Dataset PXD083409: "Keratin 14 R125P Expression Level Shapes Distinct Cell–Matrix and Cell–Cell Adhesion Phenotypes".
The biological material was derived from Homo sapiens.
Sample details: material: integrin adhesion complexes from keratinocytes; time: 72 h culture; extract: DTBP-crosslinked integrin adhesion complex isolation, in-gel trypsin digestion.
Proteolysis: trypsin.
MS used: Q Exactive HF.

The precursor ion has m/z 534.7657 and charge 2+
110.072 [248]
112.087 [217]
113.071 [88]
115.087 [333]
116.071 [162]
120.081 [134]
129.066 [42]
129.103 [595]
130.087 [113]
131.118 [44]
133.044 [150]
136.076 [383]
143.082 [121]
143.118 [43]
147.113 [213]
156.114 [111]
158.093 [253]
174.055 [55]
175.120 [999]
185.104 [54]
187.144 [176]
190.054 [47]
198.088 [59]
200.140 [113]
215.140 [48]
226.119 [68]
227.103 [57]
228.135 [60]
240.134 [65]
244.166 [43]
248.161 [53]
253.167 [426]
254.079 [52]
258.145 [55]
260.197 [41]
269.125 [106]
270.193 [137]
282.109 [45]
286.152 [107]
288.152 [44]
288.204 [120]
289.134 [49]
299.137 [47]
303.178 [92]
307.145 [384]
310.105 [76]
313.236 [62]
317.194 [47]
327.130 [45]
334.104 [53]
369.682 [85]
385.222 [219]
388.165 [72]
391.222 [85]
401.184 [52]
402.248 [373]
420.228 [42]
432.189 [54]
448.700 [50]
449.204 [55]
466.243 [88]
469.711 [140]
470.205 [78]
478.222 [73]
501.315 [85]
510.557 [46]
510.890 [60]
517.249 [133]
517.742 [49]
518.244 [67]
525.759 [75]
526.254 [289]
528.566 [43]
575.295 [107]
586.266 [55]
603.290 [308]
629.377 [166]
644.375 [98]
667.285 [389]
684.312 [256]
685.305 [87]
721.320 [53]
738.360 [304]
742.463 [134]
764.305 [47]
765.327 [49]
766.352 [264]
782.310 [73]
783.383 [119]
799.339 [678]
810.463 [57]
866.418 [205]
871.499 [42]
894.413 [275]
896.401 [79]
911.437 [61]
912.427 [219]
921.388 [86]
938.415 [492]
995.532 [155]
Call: IRDW[Dioxidation]YQR
How sure: 90%
Elemental formula: C47H69N15O14
Calculated mass: 1067.5148 Da
Mass error: +1.9 ppm
Share of listed intensity explained: 49%
Bond coverage: 6 of 6
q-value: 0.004
Observed mass: 1067.517 Da
Residues whose order the peaks leave open: none
Peak annotations:
* 175.120 = y(1)
* 303.178 = y(2)
* 466.243 = y(3)
* 684.312 = y(4)
* 799.339 = y(5)
* 478.222 = y(6)^2
* 270.193 = b(2)
* 385.222 = b(3)
* 603.290 = b(4)
* 766.352 = b(5)
* 894.413 = b(6)
* 158.093 = y(1)-NH3
* 286.152 = y(2)-NH3
* 667.285 = y(4)-NH3
* 782.310 = y(5)-NH3
* 938.415 = y(6)-NH3
* 469.711 = y(6)-NH3^2
* 253.167 = b(2)-NH3
* 586.266 = b(4)-NH3
* 575.295 = a(4)
* 738.360 = a(5)
* 866.418 = a(6)
* 525.759 = parent-H2O^2
* 526.254 = parent-NH3^2
* 334.104 = int DW[Dioxidation]
* 112.087 = imm R-NH3
* 136.076 = imm Y